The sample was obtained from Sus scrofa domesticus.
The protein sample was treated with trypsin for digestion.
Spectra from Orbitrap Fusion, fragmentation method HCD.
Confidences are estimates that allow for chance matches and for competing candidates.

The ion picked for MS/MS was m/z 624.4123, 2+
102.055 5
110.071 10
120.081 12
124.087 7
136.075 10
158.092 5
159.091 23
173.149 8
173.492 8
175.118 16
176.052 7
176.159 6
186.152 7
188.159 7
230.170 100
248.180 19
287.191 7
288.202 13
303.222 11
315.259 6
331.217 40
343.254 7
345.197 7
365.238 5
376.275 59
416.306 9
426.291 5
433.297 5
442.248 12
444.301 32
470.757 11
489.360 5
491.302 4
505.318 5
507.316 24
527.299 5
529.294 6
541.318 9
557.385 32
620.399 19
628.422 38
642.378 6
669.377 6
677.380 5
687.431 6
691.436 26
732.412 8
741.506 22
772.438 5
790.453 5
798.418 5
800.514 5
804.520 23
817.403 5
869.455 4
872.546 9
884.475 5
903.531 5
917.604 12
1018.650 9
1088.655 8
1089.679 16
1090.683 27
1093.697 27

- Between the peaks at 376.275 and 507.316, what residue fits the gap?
  gap=131.041; residue=methionine (M); residue mass=131.040

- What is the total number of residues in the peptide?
  7 residues in total.

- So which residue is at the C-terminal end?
  Lysine, symbol K.

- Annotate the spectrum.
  {"y1 +K(+229.16)": 376.28, "y2 +M": 507.32, "y3 +L": 620.40, "y4 +A": 691.44, "y5 +L": 804.52, "y6 +I": 917.60, "b1 +(+229.16)-T": 331.22, "b2 +I": 444.30, "b3 +L": 557.39, "b4 +A": 628.42, "b5 +L": 741.51, "b6 +M": 872.55, "b2-H2O": 426.29, "a1": 303.22, "a2": 416.31, "tag ion": 230.17}

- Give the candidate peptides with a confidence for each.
  - (+229.16)-TILALMK(+229.16) (prob. 0.99)